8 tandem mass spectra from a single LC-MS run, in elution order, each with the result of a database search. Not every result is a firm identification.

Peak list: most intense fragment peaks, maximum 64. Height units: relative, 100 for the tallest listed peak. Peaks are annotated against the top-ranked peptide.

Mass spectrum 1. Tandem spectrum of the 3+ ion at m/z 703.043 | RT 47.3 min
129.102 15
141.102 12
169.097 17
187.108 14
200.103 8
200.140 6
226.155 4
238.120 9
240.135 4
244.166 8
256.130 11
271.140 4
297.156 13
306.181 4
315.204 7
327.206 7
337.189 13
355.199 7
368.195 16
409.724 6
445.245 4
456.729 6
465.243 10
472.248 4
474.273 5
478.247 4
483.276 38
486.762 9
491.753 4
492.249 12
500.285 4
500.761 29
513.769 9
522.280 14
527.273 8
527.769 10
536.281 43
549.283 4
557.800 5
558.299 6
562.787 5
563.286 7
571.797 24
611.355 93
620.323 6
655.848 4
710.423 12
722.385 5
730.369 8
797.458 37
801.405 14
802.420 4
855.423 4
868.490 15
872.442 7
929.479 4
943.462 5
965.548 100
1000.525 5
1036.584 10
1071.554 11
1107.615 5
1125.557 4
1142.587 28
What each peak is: y2 +PK 244.166; y3 +A 315.204; y6 +PAQ 611.355; y6++ 306.181; y7 +V 710.423; y8 +S 797.458; y9 +A 868.490; y10 +P 965.548; y10++ 483.276; y11 +A 1036.584; y12 +A 1107.615; b2 +AK 200.140; b6 730.369; b7 +A 801.405; b8 +Q 929.479; b8++ 465.243; b9 +A 1000.525; b9++ 500.761; b10 +A 1071.554; b10++ 536.281; b11 +A 1142.587; b11++ 571.797; b12++ +P 620.323; b13++ +A 655.848; y1-H2O 129.102; y2-H2O 226.155; y10-H2O++ 474.273; b3-H2O 297.156; b8-NH3++ 456.729; b9-H2O++ 491.753; b9-NH3++ 492.249; b10-H2O++ 527.273; b10-NH3++ 527.769; b11-NH3 1125.557; b11-H2O++ 562.787; b11-NH3++ 563.286; internal AP-CO 141.102; internal AP 169.097; internal SV 187.108; internal AQ 200.103; internal PAS-H2O 238.120; internal AAP 240.135; internal PAS 256.130; internal AQA 271.140; internal PASV 355.199; internal PAQA 368.195
Potential peptides:
1. AKDQTK(cm)AQAAAPASVPAQAPK (0.70)

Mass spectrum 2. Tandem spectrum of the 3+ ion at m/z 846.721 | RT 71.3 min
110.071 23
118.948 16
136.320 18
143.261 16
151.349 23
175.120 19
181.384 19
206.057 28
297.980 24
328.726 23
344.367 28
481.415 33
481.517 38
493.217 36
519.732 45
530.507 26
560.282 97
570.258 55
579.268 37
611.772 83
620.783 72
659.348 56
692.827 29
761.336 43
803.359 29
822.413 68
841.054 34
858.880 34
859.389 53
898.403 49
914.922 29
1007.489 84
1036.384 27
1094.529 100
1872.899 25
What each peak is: y1 +R 175.120; y6 560.282; y7 +V 659.348; y8 +Y 822.413; y10 +GQ 1007.489; y11 +S 1094.529; b6 761.336; b7 +H 898.403; b8++ +S 493.217; b10++ +AT 579.268; b15++ 858.880; b9-H2O++ 519.732; b10-H2O++ 570.258; b11-H2O++ 620.783; precursor-NH3+++ 841.054; imm. H 110.071; b15++ M+1 859.389
Potential peptides:
1. (fo)-NNYRNAHSATTWSGQYVGGAEAR (0.35)

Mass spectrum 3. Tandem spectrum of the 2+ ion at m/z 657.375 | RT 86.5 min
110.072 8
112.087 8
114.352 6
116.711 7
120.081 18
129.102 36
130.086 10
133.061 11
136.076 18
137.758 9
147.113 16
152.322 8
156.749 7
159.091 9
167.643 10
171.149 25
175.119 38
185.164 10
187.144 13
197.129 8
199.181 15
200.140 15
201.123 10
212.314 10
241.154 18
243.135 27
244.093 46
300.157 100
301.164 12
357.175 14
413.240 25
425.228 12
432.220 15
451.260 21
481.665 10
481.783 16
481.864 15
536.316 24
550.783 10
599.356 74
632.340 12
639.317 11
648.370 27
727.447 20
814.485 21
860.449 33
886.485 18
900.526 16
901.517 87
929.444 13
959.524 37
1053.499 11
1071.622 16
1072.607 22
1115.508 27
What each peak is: y1 +R 175.119; y5 599.356; y6 +K 727.447; y7 +S 814.485; y8 +S 901.517; y8++ 451.260; y10 +GL 1071.622; y10++ 536.316; b2 +(fo)-TL 243.135; b3 +G 300.157; b4 +L 413.240; precursor-H2O++ 648.370; internal LS 201.123; imm. R-NH3 112.087
Potential peptides:
1. (fo)-TLGLSSKPIVDR (0.80)
2. T(fo)LGLSSKPIVDR (0.05)

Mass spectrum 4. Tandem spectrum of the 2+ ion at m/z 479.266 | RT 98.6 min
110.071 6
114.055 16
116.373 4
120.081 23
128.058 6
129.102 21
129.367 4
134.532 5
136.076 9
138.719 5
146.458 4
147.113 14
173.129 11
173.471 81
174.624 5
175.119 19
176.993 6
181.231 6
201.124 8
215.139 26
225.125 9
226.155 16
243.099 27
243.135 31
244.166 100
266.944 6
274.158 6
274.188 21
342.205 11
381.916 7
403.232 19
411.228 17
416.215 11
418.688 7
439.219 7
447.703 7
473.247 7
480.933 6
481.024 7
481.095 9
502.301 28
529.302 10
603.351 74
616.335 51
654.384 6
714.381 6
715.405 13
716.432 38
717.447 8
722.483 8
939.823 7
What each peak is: y1 +K 147.113; y2 +P 244.166; y4 +GD 416.215; y5 +I 529.302; y6 +S 616.335; y7 +V 715.405; b2 +(fo)-TI 243.135; b3 +V 342.205; b7 714.381; y1-H2O 129.102; y2-H2O 226.155; b2-H2O 225.125; b4-H2O 411.228; a2 215.139
Potential peptides:
1. (fo)-TIVSIGDPK (0.85)

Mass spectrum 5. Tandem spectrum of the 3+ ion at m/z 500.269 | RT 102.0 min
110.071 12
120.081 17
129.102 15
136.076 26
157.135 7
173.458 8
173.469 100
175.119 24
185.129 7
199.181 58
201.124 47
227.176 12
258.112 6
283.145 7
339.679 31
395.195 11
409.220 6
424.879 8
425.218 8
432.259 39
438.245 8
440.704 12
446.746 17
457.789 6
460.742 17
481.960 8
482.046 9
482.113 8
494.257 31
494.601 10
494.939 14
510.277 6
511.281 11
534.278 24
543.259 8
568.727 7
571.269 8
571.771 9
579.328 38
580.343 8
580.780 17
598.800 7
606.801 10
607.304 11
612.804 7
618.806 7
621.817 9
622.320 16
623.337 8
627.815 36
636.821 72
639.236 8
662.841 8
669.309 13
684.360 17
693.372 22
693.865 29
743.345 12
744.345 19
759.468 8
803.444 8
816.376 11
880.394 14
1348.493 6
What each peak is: y1 +R 175.119; y4 +GIS 432.259; y5 +F 579.328; y8++ +KE(ca)I 494.257; y11++ +IGD 636.821; y11+++ 424.879; y12++ +I 693.372; b2 +LI 227.176; b8++ 460.742; b9++ +F 534.278; b12++ +GIS 662.841; y9-NH3++ 543.259; y10-H2O++ 571.269; y10-NH3++ 571.771; y11-H2O++ 627.815; y12-H2O++ 684.360; b7-H2O++ 395.195; a2 199.181; precursor-NH3+++ 494.601; internal IS 201.124; imm. F 120.081; y11+++ M+1 425.218; precursor-NH3+++ M+1 494.939
Potential peptides:
1. LIIGDKEIFGISR with a calcium ion in place of two protons (+37.947 Da); the site is not settled (0.90)

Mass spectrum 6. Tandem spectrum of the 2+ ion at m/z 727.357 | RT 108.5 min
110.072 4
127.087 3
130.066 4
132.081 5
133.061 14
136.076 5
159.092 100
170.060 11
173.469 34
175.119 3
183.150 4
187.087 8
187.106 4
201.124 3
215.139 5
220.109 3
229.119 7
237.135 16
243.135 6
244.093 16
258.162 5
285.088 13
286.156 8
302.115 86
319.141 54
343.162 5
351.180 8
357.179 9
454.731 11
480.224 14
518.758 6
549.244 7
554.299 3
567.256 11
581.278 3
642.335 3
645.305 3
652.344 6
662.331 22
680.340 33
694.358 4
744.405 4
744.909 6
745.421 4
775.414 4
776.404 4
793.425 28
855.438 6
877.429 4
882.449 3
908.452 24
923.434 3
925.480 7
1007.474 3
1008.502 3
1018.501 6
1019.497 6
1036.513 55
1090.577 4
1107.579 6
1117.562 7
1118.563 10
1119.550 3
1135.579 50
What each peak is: y1 +N 133.061; y2 +W 319.141; b2 +VH 237.135; b3 +N 351.180; b4 +E 480.224; b5 +S 567.256; b6 +I 680.340; b7 +L 793.425; b8 +D 908.452; b8++ 454.731; b9 +Q 1036.513; b9++ 518.758; b10 +V 1135.579; y2-NH3 302.115; b5-H2O 549.244; b6-H2O 662.331; b7-H2O 775.414; b7-NH3 776.404; b9-H2O 1018.501; b10-H2O 1117.562; b10-NH3 1118.563; a6 652.344; a10 1107.579; internal SI 201.124; internal LD 229.119; internal NE 244.093; internal VW-CO 258.162; internal VW 286.156; internal DQV 343.162; internal LDQ 357.179; imm. H 110.072; imm. W 159.092; b9-H2O M+1 1019.497
Potential peptides:
1. VHNESILDQVWN (0.99)

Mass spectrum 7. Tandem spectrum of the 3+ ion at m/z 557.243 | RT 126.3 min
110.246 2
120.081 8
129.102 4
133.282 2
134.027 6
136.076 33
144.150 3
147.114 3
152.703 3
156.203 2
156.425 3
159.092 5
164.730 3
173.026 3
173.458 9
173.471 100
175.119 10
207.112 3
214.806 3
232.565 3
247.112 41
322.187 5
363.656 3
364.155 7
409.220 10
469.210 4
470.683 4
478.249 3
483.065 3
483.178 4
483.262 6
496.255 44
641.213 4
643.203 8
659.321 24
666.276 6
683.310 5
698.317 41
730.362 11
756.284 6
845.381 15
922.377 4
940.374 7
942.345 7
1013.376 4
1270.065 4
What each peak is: y1 +R 175.119; y2 +F 322.187; y3 +S 409.220; y4 +S 496.255; y5 +Y 659.321; y6 +A 730.362; y7 +D 845.381; y12++ 698.317; b5 641.213; b8 +IAD 940.374; y4-H2O 478.249; a1 134.027; a2 247.112; imm. F 120.081; imm. Y 136.076
Potential peptides:
1. C(cm)LSEQIADAYSSFR with a sodium ion in place of a proton (+21.982 Da); the site is not settled (0.90)

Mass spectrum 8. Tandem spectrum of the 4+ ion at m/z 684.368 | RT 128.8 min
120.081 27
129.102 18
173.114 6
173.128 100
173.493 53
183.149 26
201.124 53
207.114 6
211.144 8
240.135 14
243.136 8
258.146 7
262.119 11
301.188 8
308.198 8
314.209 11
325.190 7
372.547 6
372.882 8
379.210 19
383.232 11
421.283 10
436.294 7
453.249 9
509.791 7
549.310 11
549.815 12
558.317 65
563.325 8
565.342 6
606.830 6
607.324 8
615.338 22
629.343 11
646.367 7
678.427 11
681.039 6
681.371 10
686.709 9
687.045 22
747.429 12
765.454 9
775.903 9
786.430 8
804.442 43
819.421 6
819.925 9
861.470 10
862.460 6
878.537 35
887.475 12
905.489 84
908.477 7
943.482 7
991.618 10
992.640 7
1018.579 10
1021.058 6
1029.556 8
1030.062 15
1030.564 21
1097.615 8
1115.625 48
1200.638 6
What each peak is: -
Potential peptides: unassigned

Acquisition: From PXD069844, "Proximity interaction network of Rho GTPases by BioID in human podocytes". Origin (species): Homo sapiens. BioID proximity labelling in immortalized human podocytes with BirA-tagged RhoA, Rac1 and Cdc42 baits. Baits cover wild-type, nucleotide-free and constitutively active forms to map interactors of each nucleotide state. Recorded for this sample: material: immortalized podocytes, streptavidin pulldown; treatment: BioID bait Rac1; genotype: nucleotide-free mutant. The proteins were cleaved with trypsin. Instrument: Orbitrap Fusion.